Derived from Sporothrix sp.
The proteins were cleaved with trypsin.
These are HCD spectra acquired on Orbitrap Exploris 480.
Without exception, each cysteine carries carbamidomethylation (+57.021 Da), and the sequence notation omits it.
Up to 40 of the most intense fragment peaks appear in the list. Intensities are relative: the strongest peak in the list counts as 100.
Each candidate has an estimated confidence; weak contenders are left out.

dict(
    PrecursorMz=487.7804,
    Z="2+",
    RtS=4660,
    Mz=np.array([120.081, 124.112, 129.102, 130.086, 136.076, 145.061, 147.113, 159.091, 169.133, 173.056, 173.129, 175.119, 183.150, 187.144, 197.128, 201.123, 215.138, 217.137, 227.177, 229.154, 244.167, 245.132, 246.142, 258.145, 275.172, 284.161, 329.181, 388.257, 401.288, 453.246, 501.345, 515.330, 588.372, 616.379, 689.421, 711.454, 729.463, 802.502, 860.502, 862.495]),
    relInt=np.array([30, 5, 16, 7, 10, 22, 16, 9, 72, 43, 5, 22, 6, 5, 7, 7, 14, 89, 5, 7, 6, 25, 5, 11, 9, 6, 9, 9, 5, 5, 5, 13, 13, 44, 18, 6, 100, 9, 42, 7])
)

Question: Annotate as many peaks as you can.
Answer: y1-H2O = 129.102; y1-NH3 = 130.086; a1 = 145.061; y1 = 147.113; b1 = 173.056; a2 = 258.145; y2 = 275.172; y3 = 388.257; y4 = 501.345; y5 = 588.372; y6 = 689.421; y7 = 802.502

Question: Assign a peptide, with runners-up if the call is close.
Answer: [+43.0058]-ELTSLIQK [90%]

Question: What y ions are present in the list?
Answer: y1, y2, y3, y4, y5, y6 and y7.